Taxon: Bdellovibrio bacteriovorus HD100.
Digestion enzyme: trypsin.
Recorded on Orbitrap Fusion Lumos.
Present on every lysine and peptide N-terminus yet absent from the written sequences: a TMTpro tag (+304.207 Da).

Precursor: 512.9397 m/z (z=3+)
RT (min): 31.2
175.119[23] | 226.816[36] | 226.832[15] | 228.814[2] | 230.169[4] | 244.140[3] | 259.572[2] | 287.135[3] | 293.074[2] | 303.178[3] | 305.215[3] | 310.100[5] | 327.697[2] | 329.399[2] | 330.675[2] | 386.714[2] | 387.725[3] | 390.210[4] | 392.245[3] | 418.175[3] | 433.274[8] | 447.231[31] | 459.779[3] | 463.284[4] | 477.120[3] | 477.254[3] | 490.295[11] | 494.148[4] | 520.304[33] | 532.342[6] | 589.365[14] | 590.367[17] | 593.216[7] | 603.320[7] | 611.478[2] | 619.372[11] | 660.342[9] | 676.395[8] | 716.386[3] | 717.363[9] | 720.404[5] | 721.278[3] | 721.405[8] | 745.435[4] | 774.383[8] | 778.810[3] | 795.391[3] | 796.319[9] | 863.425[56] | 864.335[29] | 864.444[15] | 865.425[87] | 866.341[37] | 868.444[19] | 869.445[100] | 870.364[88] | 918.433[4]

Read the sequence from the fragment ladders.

The precursor is at m/z 512.9397, its charge is 3+, and its neutral mass is 1535.797 Da.

Series: y; read from: C-terminus; start: water plus a proton (19.018):
y1 175.119: +156.101 = R
y(n) 303.178: +128.059 = a gap, perhaps Q, or A + G
y(n) 390.210: +87.032 = S
y(n) 447.231: +57.021 = G
y(n) 603.320: +156.089 = a gap, perhaps R, or G + V
y(n) 660.342: +57.022 = G
y(n) 717.363: +57.021 = G
y(n) 774.383: +57.020 = G
y(n) 918.433: +144.050 = a gap, perhaps G + S
Final y -> MH+: 618.37 = a stretch that the mass alone does not identify

b ions read from the N-terminal end; the starting point is a proton (1.007):
b1 392.245: +391.238 = S with the terminal +304.21
b2 463.284: +71.039 = A
b3 520.304: +57.020 = G
b4 619.372: +99.068 = V
b5 676.395: +57.023 = G

b 676.395 plus y 774.383 differs from the neutral mass plus two protons by 87.03 = S

Partial sequence: SAGVGSGGG[156.089 Da]GS[128.059 Da]R.

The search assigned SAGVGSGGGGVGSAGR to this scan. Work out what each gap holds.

- GV: calculated 156.090, observed 156.089
- AG: calculated 128.059, observed 128.059
Its calculated mass is 1535.798 Da, and the precursor gives 1535.797.

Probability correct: 99%
Labelled peaks: 175.119 y1, 303.178 y3, 305.215 cleaved tag, 330.675 y8^2, 390.210 y4, 392.245 b1, 447.231 y5, 463.284 b2, 520.304 b3, 603.320 y7, 619.372 b4, 660.342 y8, 676.395 b5, 717.363 y9, 774.383 y10, 918.433 y12